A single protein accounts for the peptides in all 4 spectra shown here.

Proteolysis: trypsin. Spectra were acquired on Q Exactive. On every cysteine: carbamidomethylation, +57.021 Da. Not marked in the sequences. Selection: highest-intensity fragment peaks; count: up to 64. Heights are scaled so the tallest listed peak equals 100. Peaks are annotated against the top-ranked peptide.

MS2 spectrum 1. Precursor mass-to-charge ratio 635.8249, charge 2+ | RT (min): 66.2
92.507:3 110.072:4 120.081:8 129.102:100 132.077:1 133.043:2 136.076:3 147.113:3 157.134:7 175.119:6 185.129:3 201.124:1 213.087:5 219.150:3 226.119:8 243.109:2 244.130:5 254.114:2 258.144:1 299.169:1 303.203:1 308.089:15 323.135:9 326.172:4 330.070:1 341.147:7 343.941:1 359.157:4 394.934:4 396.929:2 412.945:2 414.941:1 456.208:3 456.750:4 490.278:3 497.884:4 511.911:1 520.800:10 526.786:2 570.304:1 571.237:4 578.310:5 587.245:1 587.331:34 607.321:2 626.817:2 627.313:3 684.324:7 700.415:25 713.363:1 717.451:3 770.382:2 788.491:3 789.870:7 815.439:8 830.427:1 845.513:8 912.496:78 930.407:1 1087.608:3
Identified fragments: 120.081 imm F | 175.119 y1 | 213.087 PD internal | 244.130 DK internal | 326.172 PDL internal | 341.147 b3-H2O | 359.157 b3 | 456.208 b4 | 456.750 y8++ | 490.278 y4 | 520.800 y9++ | 570.304 y5-NH3 | 571.237 b5 | 578.310 y10++ | 587.331 y5 | 626.817 parent-H2O++ | 627.313 parent-NH3++ | 684.324 b6 | 700.415 y6 | 815.439 y7 | 912.496 y8
Proposed peptide: DDKPDLPPFAR, confident, 99%

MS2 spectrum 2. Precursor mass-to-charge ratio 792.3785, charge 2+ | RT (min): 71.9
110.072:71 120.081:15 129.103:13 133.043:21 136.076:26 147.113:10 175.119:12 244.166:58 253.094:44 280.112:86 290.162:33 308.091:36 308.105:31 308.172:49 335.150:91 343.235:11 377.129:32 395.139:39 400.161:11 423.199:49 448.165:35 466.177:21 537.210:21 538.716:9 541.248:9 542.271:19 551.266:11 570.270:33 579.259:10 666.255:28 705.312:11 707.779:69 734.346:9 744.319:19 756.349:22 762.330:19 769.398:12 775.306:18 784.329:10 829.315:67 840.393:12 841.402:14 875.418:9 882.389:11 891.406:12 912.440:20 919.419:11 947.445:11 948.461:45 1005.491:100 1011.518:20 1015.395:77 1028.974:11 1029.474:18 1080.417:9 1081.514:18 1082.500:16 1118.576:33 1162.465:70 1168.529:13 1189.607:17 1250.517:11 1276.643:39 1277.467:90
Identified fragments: 120.081 imm F | 129.103 y1-H2O | 133.043 a1 | 136.076 imm Y | 147.113 y1 | 244.166 y2 | 280.112 a2 | 308.105 b2 | 343.235 y3 | 377.129 b3-H2O | 395.139 b3 | 448.165 b4-H2O | 466.177 b4 | 551.266 a5 | 579.259 b5 | 705.312 PDETYV internal | 948.461 y8 | 1005.491 y9 | 1118.576 y10 | 1189.607 y11 | 1276.643 y12
Proposed peptide: CFSALGPDETYVPK, confident, 99%

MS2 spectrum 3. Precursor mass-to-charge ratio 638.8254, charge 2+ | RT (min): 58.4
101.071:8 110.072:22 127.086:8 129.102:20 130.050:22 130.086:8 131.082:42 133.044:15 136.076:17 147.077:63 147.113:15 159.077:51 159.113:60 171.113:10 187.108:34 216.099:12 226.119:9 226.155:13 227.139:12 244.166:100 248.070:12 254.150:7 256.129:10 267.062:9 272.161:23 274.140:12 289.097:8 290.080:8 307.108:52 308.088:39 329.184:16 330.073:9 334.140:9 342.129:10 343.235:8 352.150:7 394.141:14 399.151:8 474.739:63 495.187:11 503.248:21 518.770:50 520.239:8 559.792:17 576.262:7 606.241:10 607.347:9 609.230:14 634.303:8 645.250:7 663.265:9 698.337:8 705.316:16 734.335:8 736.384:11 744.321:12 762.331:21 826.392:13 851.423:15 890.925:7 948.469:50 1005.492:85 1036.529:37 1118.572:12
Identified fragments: 129.102 y1-H2O | 130.086 y1-NH3 | 131.082 a2 | 136.076 imm Y | 147.113 y1 | 159.077 b2 | 171.113 LG internal | 226.155 y2-H2O | 227.139 y2-NH3 | 244.166 y2 | 254.150 b3-H2O | 272.161 b3 | 329.184 b4 | 342.129 PDE internal | 343.235 y3 | 399.151 GPDE internal | 474.739 y8++ | 503.248 y9++ | 559.792 y10++ | 606.241 PDETY internal | 607.347 y5 | 736.384 y6 | 851.423 y7 | 948.469 y8 | 1005.492 y9 | 1118.572 y10
Proposed peptide: SALGPDETYVPK, confident, 99%

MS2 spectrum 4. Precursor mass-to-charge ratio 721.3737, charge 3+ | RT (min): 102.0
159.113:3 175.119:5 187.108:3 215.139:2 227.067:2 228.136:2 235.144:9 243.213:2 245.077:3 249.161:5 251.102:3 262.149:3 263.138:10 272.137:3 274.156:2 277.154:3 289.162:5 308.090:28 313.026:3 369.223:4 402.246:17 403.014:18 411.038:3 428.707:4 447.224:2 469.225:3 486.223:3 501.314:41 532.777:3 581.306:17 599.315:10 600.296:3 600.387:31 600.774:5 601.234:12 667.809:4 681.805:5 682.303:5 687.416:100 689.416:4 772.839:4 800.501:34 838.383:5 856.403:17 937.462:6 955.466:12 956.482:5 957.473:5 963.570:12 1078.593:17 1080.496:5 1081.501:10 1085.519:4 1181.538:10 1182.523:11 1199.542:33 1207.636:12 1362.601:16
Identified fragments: 159.113 SV-CO internal | 175.119 y1 | 187.108 SV internal | 227.067 ED-H2O internal | 228.136 LN internal | 245.077 ED internal | 249.161 YL-CO internal | 272.137 y2-NH3 | 277.154 YL internal | 289.162 y2 | 402.246 y3 | 428.707 b7++ | 501.314 y4 | 581.306 b5-H2O | 599.315 b5 | 600.387 y5 | 601.234 PCVED internal | 681.805 b11++ | 682.303 b11++ iso1 | 687.416 y6 | 800.501 y7 | 838.383 b7-H2O | 856.403 b7 | 937.462 b16++ | 955.466 b8 | 963.570 y8 | 1078.593 y9 | 1181.538 b10-H2O | 1182.523 b10-NH3 | 1199.542 b10 | 1207.636 y10 | 1362.601 b11
Proposed peptide: EAERLPCVEDYLSVVLNR, fairly confident, 90%

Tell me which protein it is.
Albumin (ALB, P49065, Oryctolagus cuniculus).

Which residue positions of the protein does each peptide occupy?
DDKPDLPPFAR (131-141), EAERLPCVEDYLSVVLNR (466-483), CFSALGPDETYVPK (511-524), SALGPDETYVPK (513-524).

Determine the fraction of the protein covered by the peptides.
Residues covered: 43; residues in the protein: 608; coverage: 7%.